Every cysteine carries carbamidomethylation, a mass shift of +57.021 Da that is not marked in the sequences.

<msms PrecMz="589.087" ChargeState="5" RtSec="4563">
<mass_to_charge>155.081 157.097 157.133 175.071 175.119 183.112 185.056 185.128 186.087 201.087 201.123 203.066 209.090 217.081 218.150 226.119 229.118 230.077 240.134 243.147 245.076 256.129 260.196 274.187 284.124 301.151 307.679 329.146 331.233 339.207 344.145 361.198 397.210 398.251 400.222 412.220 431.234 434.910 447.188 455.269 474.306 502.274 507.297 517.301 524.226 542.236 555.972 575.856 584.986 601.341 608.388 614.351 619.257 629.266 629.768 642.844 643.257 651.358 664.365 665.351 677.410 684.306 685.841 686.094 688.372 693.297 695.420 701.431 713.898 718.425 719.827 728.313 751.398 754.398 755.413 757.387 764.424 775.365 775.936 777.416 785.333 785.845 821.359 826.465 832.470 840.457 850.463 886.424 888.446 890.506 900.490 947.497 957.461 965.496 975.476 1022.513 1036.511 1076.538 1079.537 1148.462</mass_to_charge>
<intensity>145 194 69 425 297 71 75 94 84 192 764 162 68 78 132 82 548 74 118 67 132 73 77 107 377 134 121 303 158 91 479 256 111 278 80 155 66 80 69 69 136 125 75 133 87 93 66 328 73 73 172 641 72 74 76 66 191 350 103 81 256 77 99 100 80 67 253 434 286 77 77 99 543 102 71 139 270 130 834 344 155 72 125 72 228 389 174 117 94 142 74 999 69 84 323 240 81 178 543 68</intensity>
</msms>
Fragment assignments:
y2 +AK	218.150
y3 +L	331.233
y5 +GE	517.301
y6 +P	614.351
y6 2+	307.679
y7 +Y	777.416
y8 +I	890.506
y12 2+	651.358
b2 +DS	203.066
b10	1148.462
b11 2+ +H	643.257
b13 2+ +VA	728.313
b14 2+ +N	785.333
y2-NH3	201.123
y12-NH3 2+	642.844
b2-H2O	185.056
a2	175.071
int(APG)	226.119
int(PGE)	284.124
int(PGEL)	397.210
int(PGEK)	412.220
int(YPGE)	447.188
Top candidate: DSGDYKDHVMHVANAPGEKIYPGELAK
Match probability: 0.90
PTMs: none; Monoisotopic mass: 2940.4076 Da; Bonds covered: 12 of 26; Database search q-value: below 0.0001; Protein's organism: Ruegeria pomeroyi; Neutral mass: 2940.399 Da; Residues the ladder does not order: D1-S2, G3-M10, V12-A13, P16-K19, G23-E24, A26-K27

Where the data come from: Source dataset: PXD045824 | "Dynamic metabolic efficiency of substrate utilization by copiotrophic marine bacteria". Species in the dataset: Alteromonas macleodii and Ruegeria pomeroyi DSS-3. Sample conditions: strain: DSS-3; material: cells; medium: glucose + acetate. Enzymatic digestion was performed using trypsin. Measured on Orbitrap Fusion.